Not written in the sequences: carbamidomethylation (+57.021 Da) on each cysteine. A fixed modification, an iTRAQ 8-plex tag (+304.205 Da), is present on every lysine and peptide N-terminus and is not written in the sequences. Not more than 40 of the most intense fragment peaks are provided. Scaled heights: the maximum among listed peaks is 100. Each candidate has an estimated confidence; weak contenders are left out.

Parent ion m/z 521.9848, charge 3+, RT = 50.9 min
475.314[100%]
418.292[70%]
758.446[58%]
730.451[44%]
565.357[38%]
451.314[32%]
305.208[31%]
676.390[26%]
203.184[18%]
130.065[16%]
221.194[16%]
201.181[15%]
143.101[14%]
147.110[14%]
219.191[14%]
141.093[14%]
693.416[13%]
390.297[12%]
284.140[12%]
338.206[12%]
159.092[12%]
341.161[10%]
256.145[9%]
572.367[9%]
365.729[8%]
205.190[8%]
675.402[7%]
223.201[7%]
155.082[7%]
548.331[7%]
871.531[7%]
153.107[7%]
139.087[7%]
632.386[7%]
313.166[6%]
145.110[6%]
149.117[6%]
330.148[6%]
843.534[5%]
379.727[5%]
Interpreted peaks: y1 +K (451.314); y2 +N (565.357); y3 +Q (693.416); b1 +I (418.292); b2 +G (475.314); b3 +P (572.367); b4 +W (758.446); b5 +I (871.531); y2-NH3 (548.331); y3-H2O (675.402); y3-NH3 (676.390); a1 (390.297); a4 (730.451); a5 (843.534); int GP (155.082); int GPW (341.161); immonium W (159.092)
Suggested sequence: IGPWIQNK
Confidence: 0.99
Mods: only the fixed ones
Theoretical neutral mass: 1562.9394 Da
Explained intensity: 64%
Bonds covered: 7 of 7
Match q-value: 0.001
Protein match: Actinin alpha 2 (ACTN2, A0A8D1QD64)
Protein positions: 649-656
Protein's organism: Sus scrofa
Observed mass: 1562.933 Da

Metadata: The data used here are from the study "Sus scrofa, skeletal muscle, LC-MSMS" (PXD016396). The material is from Sus scrofa domesticus. Proteolytic enzyme: trypsin. Mass spectrometer Orbitrap Fusion, fragmentation HCD.